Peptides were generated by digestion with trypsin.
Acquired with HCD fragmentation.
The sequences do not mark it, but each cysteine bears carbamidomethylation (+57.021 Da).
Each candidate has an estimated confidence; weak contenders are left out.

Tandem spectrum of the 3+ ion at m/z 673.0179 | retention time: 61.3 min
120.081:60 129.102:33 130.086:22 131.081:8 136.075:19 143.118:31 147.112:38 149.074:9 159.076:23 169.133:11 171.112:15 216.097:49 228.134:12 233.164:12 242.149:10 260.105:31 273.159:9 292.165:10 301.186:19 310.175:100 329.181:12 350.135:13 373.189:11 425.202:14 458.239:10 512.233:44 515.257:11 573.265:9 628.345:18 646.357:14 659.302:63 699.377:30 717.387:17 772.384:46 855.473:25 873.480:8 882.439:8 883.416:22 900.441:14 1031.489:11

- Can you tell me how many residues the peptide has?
  The peptide is 19 residues long.

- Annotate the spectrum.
  147.112 is y1, 310.175 is y2, 425.202 is y3, 512.233 is y4, 659.302 is y5, 772.384 is y6, 900.441 is y7, 1031.489 is y8, 159.076 is b2, 216.097 is b3, 329.181 is b4, 646.357 is b7, 717.387 is b8, 873.480 is b10, 129.102 is y1-H2O, 130.086 is y1-NH3, 292.165 is y2-H2O, 882.439 is y7-H2O, 883.416 is y7-NH3, 458.239 is b5-H2O, 515.257 is b6-H2O, 628.345 is b7-H2O, 699.377 is b8-H2O, 855.473 is b10-H2O, 131.081 is a2, 301.186 is a4, 143.118 is internal-GL-CO, 171.112 is internal-GL, 228.134 is internal-GGL, 242.149 is internal-QL, 260.105 is internal-MQ, 350.135 is internal-FSD, 373.189 is internal-LMQ, 120.081 is imm F, 136.075 is imm Y

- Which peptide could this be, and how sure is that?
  {"TGGLFGLAVGLMQLFSDYK": "high"}

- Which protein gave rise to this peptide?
  Geranylgeranyl pyrophosphate synthase (GGPS1, O95749), residues 152 to 170.

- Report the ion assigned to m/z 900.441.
  m/z 900.441 represents y7, namely the last 7 residues (QLFSDYK), charge 1+.